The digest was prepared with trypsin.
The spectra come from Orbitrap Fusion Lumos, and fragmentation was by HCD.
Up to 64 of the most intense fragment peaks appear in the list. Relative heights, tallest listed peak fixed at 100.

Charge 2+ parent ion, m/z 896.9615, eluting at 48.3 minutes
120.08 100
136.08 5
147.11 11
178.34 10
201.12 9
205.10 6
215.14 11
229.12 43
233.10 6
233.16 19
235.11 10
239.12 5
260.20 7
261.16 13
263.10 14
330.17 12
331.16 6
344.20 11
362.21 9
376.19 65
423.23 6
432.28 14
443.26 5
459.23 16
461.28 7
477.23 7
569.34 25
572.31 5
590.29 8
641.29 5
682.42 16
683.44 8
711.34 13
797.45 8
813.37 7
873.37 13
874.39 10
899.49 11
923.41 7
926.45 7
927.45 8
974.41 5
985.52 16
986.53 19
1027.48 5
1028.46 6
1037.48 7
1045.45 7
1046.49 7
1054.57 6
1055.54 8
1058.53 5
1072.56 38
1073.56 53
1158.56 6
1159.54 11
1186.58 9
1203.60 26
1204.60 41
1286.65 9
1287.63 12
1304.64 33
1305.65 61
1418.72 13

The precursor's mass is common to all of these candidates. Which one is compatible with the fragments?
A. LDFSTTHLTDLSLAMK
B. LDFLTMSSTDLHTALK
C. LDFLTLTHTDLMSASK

B. b and y ions with a match: 3 for A, 12 for B and 5 for C.

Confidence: 99%
Labelled peaks:
y1 +K	147.11
y2 +L	260.20
y4 +TA	432.28
y5 +H	569.34
y6 +L	682.42
y7 +D	797.45
y9 +ST	985.52
y10 +S	1072.56
y11 +M	1203.60
y12 +T	1304.64
b2 +LD	229.12
b3 +F	376.19
y10-H2O	1054.57
y10-NH3	1055.54
y11-NH3	1186.58
y12-H2O	1286.65
y12-NH3	1287.63
b5-H2O	572.31
a2	201.12
internal LT	215.14
internal FL-CO	233.16
internal DF-CO	235.11
internal HT	239.12
internal FL	261.16
internal DF	263.10
internal FLT-H2O	344.20
internal FLT	362.21
internal LHTA	423.23
internal DFLT	477.23
imm(F)	120.08
y9 iso1	986.53